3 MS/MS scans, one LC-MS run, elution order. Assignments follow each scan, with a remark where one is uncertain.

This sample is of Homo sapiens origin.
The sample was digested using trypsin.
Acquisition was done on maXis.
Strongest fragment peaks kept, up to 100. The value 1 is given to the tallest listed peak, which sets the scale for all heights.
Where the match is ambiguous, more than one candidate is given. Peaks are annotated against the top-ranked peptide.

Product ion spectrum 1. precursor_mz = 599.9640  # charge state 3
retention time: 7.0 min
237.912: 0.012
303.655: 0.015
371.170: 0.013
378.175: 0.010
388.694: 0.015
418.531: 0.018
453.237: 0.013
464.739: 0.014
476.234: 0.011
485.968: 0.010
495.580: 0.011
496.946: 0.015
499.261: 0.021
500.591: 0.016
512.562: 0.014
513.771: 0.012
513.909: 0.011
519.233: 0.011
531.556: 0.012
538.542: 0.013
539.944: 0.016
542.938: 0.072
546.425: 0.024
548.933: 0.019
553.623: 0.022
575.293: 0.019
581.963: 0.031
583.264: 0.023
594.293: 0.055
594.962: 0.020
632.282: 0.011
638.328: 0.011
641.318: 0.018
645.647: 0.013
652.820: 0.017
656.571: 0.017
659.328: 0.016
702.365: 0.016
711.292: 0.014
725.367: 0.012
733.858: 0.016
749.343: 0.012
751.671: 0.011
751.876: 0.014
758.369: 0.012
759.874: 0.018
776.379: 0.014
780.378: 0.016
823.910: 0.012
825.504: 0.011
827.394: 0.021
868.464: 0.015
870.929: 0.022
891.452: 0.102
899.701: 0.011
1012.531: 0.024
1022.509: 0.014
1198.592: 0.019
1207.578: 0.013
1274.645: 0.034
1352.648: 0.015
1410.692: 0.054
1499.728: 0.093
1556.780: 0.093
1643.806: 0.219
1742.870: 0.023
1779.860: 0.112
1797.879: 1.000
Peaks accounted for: -
Possible peptides: not identified

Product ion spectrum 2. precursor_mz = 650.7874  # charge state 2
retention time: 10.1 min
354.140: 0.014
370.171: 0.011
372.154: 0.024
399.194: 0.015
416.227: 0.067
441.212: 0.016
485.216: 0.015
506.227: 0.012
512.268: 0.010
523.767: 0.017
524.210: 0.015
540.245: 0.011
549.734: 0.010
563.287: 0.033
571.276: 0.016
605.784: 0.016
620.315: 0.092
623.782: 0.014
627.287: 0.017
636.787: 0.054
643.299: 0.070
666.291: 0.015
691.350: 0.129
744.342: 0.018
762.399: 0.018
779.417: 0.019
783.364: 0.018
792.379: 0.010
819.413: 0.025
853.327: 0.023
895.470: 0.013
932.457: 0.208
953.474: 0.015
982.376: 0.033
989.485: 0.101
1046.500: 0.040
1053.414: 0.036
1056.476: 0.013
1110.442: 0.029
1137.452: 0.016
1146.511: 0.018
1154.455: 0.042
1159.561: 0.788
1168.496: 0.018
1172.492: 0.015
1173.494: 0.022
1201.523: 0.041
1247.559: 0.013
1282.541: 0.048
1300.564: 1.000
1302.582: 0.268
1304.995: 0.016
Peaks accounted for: -
Possible peptides: no reliable match

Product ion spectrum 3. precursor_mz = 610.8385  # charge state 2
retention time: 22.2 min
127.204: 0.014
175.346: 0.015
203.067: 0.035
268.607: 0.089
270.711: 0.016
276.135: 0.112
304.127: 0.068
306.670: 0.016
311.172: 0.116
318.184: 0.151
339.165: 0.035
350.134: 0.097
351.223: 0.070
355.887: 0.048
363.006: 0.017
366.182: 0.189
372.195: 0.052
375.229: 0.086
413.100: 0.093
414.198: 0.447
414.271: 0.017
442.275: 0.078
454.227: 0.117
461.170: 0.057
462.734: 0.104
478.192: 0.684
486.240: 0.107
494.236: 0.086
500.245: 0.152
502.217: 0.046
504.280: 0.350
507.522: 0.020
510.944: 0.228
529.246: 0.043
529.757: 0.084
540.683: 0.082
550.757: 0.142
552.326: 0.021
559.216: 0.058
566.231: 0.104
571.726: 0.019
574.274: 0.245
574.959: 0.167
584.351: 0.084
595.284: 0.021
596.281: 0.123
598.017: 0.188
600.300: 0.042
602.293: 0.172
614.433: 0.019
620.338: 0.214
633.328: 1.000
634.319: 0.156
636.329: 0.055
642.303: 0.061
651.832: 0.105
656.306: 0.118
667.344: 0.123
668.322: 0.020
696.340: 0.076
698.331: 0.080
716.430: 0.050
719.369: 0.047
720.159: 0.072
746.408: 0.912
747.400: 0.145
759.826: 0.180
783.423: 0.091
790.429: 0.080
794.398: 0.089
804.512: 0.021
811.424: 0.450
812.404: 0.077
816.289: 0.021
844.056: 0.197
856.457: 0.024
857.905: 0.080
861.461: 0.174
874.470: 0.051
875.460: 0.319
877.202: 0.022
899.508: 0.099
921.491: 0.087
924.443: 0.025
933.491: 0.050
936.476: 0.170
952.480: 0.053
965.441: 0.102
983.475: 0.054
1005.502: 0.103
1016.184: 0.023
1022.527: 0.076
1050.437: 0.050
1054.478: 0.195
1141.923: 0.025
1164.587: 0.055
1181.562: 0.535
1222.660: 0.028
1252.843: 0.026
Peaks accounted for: -
Possible peptides: no confident match